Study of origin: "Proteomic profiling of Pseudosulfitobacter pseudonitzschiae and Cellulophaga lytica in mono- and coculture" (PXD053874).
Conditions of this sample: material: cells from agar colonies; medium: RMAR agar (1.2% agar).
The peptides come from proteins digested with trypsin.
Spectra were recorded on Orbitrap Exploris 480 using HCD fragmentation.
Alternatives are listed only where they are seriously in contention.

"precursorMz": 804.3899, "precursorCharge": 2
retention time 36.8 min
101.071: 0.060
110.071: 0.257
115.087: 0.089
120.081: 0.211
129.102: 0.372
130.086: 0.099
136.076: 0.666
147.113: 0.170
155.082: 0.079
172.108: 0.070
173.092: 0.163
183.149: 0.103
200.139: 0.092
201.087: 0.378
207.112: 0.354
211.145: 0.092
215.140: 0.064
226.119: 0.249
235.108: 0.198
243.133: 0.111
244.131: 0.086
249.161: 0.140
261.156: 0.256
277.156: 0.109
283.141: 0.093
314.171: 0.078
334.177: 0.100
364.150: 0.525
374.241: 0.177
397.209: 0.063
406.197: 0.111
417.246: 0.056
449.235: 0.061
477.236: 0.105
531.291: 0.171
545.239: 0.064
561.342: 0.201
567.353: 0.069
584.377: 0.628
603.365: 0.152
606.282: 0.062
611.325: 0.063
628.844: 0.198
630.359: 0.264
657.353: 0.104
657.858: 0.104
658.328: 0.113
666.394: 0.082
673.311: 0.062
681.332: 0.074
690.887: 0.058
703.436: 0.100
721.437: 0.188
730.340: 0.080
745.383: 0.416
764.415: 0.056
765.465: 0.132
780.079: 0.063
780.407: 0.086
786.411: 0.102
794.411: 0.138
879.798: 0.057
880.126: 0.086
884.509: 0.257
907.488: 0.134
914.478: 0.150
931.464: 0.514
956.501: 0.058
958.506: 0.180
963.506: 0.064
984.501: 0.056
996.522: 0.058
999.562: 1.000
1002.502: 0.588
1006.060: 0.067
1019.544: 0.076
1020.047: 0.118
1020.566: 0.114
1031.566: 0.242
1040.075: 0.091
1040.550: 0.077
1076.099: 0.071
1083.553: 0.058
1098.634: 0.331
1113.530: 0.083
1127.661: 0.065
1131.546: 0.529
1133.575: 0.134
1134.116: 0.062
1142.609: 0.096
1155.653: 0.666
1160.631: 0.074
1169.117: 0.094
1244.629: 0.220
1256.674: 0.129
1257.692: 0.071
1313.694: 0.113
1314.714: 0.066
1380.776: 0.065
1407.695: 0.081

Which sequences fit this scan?
AEYLEAWDVNREI
ID confidence: 0.99

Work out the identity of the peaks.
136.076 is Y immonium, 1002.502 is y8, 1131.546 is y9, 364.150 is b3, 931.464 is y7, 745.383 is y6, 201.087 is b2, 630.359 is y5, 1244.629 is y10, 531.291 is y4, 173.092 is a2, 406.197 is internal EYL, 243.133 is y2-18, 477.236 is b4, 1113.530 is y9-18, 1407.695 is y11, 314.171 is internal LEA, 606.282 is b5, 984.501 is y8-18, 417.246 is y3

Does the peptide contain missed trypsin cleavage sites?
1: after R11.

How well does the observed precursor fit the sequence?
The calculated value is m/z 804.3886, and the resulting error is +1.6 ppm.

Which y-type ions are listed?
y3, y4, y5, y6, y7, y8, y9, y10 and y11.